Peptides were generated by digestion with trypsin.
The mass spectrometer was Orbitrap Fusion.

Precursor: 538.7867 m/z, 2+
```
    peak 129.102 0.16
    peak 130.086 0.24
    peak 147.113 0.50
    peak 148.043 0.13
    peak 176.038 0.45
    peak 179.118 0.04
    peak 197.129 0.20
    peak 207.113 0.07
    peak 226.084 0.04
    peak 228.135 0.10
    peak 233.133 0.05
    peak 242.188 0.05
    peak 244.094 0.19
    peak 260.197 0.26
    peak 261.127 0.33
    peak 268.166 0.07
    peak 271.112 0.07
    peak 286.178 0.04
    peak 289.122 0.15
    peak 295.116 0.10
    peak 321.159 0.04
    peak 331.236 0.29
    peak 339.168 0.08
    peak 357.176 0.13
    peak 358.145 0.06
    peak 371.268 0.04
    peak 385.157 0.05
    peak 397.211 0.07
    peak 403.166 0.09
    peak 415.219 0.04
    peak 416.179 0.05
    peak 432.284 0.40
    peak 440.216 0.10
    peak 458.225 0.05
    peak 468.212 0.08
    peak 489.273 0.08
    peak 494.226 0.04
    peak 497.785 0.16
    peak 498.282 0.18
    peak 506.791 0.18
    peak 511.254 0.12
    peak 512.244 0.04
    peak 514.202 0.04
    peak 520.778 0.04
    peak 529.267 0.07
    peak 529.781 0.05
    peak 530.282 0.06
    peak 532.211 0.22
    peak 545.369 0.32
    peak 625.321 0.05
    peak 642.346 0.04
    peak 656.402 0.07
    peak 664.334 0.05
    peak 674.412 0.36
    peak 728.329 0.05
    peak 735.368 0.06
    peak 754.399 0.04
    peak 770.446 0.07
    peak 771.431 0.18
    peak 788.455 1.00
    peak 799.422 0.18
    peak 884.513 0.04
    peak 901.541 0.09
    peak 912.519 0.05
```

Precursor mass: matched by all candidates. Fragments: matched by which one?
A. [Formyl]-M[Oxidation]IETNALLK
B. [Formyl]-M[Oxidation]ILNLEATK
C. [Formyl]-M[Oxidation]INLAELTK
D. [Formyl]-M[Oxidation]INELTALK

[Formyl]-M[Oxidation]INELTALK, listed as D. b and y ions with a match: 6 for A, 5 for B, 7 for C and 12 for D.

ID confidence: very likely, 90%
Explained peaks: 129.102 (y1-H2O), 130.086 (y1-NH3), 147.113 (y1), 148.043 (a1), 176.038 (b1), 226.084 (int(NE-H2O)), 228.135 (int(IN)), 242.188 (y2-H2O), 244.094 (int(NE)), 260.197 (y2), 261.127 (a2), 268.166 (int(LTA-H2O)), 271.112 (b2-H2O), 286.178 (int(LTA)), 289.122 (b2), 331.236 (y3), 339.168 (b3-CH4SO), 357.176 (int(INE)), 385.157 (b3-H2O), 403.166 (b3), 415.219 (int(ELTA)), 432.284 (y4), 458.225 (int(NELT)), 468.212 (b4-CH4SO), 506.791 (precursor-CH4SO^2+), 514.202 (b4-H2O), 529.781 (precursor-H2O^2+), 530.282 (precursor-H2O^2+ iso1), 532.211 (b4), 545.369 (y5), 656.402 (y6-H2O), 674.412 (y6), 728.329 (b6-H2O), 770.446 (y7-H2O), 771.431 (y7-NH3), 788.455 (y7), 884.513 (y8-NH3), 901.541 (y8)